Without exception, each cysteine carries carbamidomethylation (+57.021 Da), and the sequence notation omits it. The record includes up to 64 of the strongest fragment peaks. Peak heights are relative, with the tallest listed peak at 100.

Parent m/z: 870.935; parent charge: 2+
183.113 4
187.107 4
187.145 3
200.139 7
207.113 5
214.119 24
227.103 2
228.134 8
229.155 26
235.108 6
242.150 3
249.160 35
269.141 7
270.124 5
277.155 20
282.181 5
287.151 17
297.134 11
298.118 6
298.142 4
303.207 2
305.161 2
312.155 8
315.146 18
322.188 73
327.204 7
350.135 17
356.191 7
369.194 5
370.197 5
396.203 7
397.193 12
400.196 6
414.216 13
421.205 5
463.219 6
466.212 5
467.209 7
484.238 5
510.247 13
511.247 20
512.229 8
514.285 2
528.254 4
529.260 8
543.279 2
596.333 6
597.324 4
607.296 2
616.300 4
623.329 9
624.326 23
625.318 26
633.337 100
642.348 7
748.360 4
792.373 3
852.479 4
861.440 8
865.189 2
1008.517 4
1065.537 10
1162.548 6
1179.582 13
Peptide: IYADVNGFLDPVDFR
Posterior probability: 99%
Modified residues: none; Chemical formula: C81H117N19O24; Theoretical neutral mass: 1739.8519 Da; Matched intensity: 48%; Cleavages seen: 9 of 14; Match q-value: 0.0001
Annotated peaks: int. YA-CO at 207.113, int. VN at 214.119, int. YA at 235.108, a2 at 249.160, b2 at 277.155, y2-NH3 at 305.161, int. DPV at 312.155, y2 at 322.188, int. YAD at 350.135, b4 at 463.219, y5 at 633.337, y6 at 748.360, y7 at 861.440, y8 at 1008.517, y9 at 1065.537, y10-NH3 at 1162.548, y10 at 1179.582

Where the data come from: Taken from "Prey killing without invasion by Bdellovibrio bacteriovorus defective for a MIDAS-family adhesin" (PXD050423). Sample conditions: organism: Escherichia coli prey with Bdellovibrio bacteriovorus predator; strain: B. bacteriovorus HD100 Δbd0875 on E. coli S17-1; material: empty bdelloplasts enriched by Percoll gradient; genotype: predator deletion of bd0875 (MIDAS adhesin). Digestion was done with trypsin. For these measurements the instrument was Q Exactive and fragmentation was done by HCD.